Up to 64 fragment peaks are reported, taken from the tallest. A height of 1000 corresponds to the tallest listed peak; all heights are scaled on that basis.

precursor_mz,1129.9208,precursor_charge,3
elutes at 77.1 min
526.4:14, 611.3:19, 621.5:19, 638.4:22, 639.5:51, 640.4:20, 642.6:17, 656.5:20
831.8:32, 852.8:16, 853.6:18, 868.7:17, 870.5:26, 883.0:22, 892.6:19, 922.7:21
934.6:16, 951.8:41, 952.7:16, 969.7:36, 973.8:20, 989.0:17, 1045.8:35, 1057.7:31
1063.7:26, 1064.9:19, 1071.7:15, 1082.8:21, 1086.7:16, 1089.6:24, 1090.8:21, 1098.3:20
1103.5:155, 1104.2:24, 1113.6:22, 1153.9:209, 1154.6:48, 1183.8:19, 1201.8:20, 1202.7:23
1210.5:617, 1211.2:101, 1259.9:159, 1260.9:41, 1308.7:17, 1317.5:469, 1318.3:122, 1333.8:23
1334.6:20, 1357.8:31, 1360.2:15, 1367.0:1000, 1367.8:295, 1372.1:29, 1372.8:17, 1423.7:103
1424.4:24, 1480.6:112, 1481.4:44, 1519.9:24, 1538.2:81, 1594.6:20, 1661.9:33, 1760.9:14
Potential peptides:
- VTLDNIVDVITDETVVAAGEMITAEKAEALEK | secure, 99%
Share of listed intensity explained: 72%; Order not fixed by the main ion series: V1-T2, E13-V16, G19-E20, T23-K32
Identified fragments: 638.4: b6-18 | 639.5: b6-17 | 640.4: b6-17 iso1 | 831.8: y16^2+ | 870.5: b8 | 969.7: b9 | 1045.8: y20^2+ | 1082.8: b10 | 1089.6: y10 | 1103.5: y21^2+ | 1153.9: y22^2+ | 1202.7: y11 | 1210.5: y23^2+ | 1259.9: y24^2+ | 1317.5: y25^2+ | 1333.8: y12 | 1334.6: y12 iso1 | 1357.8: y26-18^2+ | 1367.0: y26^2+ | 1423.7: y27^2+ | 1480.6: y28^2+ | 1519.9: y14 | 1538.2: y29^2+ | 1594.6: y30^2+ | 1661.9: y16

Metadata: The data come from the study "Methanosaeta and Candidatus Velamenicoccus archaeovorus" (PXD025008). Sample details: run type: fraction series; organism: Methanosaeta and Candidatus Velamenicoccus archaeovorus (enrichment culture); material: cells; medium: methanogenic medium with limonene as carbon source; extract: 10 000 S pellet (10kS cells); fraction: gel slice 04. Digested with trypsin. Acquisition details: instrument LTQ Orbitrap Velos, fragmentation CID. Expect fragment mass errors of up to 0.5 m/z.